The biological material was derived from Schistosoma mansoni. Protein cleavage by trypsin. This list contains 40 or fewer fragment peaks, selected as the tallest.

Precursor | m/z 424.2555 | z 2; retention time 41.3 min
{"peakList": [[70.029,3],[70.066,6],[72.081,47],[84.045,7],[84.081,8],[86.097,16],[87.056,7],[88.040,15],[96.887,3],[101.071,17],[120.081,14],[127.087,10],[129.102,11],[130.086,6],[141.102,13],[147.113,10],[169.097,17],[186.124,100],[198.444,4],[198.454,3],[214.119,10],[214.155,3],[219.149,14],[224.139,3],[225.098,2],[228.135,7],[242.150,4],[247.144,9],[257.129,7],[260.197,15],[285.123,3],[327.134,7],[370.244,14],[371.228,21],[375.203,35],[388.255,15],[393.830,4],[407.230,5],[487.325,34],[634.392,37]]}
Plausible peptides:
1. NVFVQLK	0.99
PTMs: none; Molecular formula: C40H66N10O10; Mass error: +0.1 ppm; Intensity explained: 81%; Bonds covered: 5 of 6; Order taken from the database: N1-V2
Marked peaks: imm. V (72.081), imm. Q-NH3 (84.045), imm. K-NH3 (84.081), imm. L/I (86.097), a1 (87.056), imm. Q (101.071), imm. F (120.081), y1-H2O (129.102), y1-NH3 (130.086), y1 (147.113), a2 (186.124), b2 (214.119), QL-CO internal (214.155), VF-CO internal (219.149), VQ internal (228.135), QL internal (242.150), VF internal (247.144), y2 (260.197), y3-H2O (370.244), y3-NH3 (371.228), FVQ internal (375.203), y3 (388.255), y4 (487.325), y5 (634.392)